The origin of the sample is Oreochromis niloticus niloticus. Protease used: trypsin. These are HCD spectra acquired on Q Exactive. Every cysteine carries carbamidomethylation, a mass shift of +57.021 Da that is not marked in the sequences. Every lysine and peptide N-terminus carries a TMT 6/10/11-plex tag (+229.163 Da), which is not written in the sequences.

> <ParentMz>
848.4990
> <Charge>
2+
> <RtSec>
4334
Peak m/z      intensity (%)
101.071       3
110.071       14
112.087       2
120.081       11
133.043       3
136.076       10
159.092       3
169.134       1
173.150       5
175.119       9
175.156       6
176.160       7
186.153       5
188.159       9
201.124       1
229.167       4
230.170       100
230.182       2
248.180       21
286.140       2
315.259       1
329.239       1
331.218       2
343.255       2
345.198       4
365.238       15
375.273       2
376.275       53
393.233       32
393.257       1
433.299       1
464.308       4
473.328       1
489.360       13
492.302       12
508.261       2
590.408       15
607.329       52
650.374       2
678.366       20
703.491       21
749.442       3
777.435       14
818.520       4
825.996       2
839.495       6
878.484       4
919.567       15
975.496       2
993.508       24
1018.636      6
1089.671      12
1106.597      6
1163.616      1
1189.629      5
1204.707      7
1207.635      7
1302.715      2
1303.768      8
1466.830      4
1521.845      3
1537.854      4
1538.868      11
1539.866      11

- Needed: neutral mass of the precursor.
  The expression (m/z − 1.00728) × 2 evaluates to 1694.983 Da.

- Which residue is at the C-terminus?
  The residue is lysine (K).

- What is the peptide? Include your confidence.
  YVDAVTDLTIK (very strong)

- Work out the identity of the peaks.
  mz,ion
136.076,Imm-Y
201.124,int VT
230.170,whole tag
286.140,int VDA
365.238,a1
376.275,y1
393.233,b1
464.308,a2
489.360,y2
492.302,b2
590.408,y3
607.329,b3
650.374,a4
678.366,b4
703.491,y4
749.442,a5
777.435,b5
818.520,y5
839.495,prec-H2O^2
878.484,b6
919.567,y6
975.496,b7-H2O
993.508,b7
1018.636,y7
1089.671,y8
1106.597,b8
1189.629,b9-H2O
1204.707,y9
1207.635,b9
1302.715,b10-H2O
1303.768,y10